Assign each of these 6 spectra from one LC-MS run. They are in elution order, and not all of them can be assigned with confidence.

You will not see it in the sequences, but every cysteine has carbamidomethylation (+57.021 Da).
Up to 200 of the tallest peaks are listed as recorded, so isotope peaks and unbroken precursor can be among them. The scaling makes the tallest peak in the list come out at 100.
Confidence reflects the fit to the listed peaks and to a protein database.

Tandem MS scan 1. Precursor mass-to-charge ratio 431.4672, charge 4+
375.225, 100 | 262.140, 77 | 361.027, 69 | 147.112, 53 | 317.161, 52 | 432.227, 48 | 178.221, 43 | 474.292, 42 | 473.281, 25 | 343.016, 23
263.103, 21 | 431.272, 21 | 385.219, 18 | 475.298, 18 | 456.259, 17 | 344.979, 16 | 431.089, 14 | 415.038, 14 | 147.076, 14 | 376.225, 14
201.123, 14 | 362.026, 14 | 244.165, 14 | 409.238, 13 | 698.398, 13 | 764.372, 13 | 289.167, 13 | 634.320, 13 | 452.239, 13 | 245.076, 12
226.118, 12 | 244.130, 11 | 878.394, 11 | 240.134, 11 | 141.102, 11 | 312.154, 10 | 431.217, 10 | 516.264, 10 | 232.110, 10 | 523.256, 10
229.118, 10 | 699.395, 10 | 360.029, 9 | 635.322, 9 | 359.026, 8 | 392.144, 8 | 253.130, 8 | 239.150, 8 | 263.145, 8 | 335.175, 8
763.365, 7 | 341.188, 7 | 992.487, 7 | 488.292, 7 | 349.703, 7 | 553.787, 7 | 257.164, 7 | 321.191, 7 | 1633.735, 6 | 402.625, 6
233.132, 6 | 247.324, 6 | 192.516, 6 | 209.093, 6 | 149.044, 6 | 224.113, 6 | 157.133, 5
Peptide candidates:
* KQQAK(gg)FDECVLDK (99%)
Bond coverage: 11 of 12
Measured neutral mass: 1721.840 Da
Fragment ions:
147.112 → y1+
201.123 → LD-CO internal
229.118 → LD internal
239.150 → b2-H2O+
240.134 → b2-NH3+
244.130 → y2-H2O+
245.076 → DE internal
257.164 → b2+
262.140 → y2+
263.103 → FD internal
263.145 → y2+ M+1
341.188 → b5-NH3++
349.703 → b5++
375.225 → y3+
376.225 → y3+ M+1
385.219 → b3+
392.144 → FDE internal
456.259 → b4+
474.292 → y4+
475.298 → y4+ M+1
634.320 → y5+
635.322 → y5+ M+1
698.398 → b5+
699.395 → b5+ M+1
763.365 → y6+
878.394 → y7+

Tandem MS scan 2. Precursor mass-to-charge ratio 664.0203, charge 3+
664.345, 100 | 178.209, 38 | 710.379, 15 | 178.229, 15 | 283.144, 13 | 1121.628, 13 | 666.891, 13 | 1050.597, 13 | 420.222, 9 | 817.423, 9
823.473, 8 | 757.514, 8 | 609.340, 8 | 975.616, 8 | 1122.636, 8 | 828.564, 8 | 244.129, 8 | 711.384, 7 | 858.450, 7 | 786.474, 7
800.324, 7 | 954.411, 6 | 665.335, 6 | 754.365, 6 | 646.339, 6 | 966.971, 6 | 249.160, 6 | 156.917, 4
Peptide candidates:
* FYAYNPLAGGLLTGK(gg)YK (80%)
* FYAYNPLAGGLLTGKYK(gg) (5%)
Positional isomers that this scan does not fully resolve.
Measured neutral mass: 1989.039 Da
Fragment ions under the best match:
283.144 → a2+
609.340 → y4+
710.379 → y5+
711.384 → y5+ M+1
823.473 → y6+
1050.597 → y9+
1121.628 → y10+
1122.636 → y10+ M+1

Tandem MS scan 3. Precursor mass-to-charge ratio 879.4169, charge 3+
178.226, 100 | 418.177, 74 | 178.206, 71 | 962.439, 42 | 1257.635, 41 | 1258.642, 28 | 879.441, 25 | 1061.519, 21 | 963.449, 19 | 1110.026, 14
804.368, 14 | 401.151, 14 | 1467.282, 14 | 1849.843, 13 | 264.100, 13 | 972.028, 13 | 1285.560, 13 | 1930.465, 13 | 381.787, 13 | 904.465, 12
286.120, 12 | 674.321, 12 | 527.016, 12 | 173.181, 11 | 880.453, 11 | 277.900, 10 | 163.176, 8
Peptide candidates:
* HGGYK(gg)FSAPVVPSSFNFGGPAPGMN (60%)
Measured neutral mass: 2635.229 Da
Fragment ions:
264.100 → y2+
286.120 → PGM internal
401.151 → y4-NH3+
418.177 → y4+
804.368 → b6+
962.439 → b8+
963.449 → b8+ M+1
1110.026 → b21++
1257.635 → b11+
1258.642 → b11+ M+1

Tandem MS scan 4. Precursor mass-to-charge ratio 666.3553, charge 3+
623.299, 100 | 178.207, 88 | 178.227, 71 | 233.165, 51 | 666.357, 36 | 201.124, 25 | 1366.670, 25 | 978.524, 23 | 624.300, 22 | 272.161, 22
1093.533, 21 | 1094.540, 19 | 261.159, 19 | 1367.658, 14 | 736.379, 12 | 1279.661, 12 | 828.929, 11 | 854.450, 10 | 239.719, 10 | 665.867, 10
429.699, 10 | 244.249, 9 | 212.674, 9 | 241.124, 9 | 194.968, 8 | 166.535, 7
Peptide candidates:
* FLSAIVSSVDK(gg)IPYGMR (90%)
Bond coverage: 7 of 16
Measured neutral mass: 1996.044 Da
Fragment ions:
201.124 → LS internal
233.165 → a2+
261.159 → b2+
272.161 → LSA internal
623.299 → y5+
624.300 → y5+ M+1
666.357 → precursor+++
736.379 → y6+
978.524 → y7+
1093.533 → y8+
1094.540 → y8+ M+1
1279.661 → y10+
1366.670 → y11+

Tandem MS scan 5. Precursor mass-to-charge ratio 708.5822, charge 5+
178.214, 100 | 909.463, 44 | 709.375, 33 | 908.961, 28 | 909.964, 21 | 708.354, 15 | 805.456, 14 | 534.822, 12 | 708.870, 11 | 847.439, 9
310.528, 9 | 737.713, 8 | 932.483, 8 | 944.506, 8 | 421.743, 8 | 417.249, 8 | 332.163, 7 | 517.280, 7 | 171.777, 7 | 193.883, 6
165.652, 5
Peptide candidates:
* K(gg)GKAEITLLVQGQELPEFWEALGGEPSEIKK (50%)
* KGK(gg)AEITLLVQGQELPEFWEALGGEPSEIKK (10%)
Positional isomers that this scan does not fully resolve.
Measured neutral mass: 3537.875 Da
Fragment ions under the best match:
421.743 → b7++
534.822 → b9++
805.456 → b14++
908.961 → y16++
909.463 → y16++ M+1
909.964 → y16++ M+2
944.506 → y9+

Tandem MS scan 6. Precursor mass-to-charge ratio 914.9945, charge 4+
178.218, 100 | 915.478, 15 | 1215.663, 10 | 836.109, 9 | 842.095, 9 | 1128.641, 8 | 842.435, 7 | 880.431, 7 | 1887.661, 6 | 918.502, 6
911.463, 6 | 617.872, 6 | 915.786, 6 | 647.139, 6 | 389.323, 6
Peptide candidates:
* SM(ox)QVVPLDK(gg)QITIIDSPSFIVSPLNSSSALALR (60%)
Measured neutral mass: 3655.949 Da
Fragment ions:
918.502 → y9+
1128.641 → y11+
1215.663 → y12+

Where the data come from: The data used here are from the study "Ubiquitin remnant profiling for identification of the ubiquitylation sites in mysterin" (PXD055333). This one is from Homo sapiens. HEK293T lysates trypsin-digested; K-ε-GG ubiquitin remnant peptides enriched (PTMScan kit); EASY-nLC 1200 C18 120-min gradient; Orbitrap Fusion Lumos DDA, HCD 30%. Recorded for this sample: strain: HEK293T; material: cells; genotype: mysterin wild type overexpression; extract: K-ε-GG ubiquitin remnant peptide enrichment. Protease: trypsin. The fragmentation method was HCD, and the measurements were made on Orbitrap Fusion Lumos.